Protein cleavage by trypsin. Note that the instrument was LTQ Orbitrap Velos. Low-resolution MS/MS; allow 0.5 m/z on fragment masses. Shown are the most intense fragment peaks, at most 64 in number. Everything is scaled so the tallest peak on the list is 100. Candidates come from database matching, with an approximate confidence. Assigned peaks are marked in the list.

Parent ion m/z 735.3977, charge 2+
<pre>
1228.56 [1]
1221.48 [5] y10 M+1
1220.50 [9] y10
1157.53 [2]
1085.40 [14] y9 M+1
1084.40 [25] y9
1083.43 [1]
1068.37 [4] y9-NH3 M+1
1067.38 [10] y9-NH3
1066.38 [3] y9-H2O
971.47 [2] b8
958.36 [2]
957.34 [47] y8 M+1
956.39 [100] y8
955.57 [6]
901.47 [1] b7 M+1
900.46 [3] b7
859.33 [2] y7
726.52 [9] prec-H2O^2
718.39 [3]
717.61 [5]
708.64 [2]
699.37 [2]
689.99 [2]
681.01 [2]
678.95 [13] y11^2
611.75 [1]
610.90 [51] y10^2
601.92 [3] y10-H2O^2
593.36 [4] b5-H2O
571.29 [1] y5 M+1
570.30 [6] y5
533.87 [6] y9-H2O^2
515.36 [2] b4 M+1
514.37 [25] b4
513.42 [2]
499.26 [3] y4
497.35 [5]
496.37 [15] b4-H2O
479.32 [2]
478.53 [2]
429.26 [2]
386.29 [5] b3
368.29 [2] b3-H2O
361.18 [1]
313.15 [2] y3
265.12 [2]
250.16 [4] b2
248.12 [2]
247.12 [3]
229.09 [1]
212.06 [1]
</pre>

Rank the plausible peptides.
LK[+8.0142]K[+8.0142]QPC[+57.0215]EAWAGR[+10.0083] 99%

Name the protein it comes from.
Interferon-induced GTP-binding protein Mx2 (MX2, P20592), residues 159 to 170.

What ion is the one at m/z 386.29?
m/z: 386.29 | Ion: b3 | Description: the first 3 residues (LKK), charge 1+

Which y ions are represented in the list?
y3, y4, y5, y7, y8, y9, y10 and y11.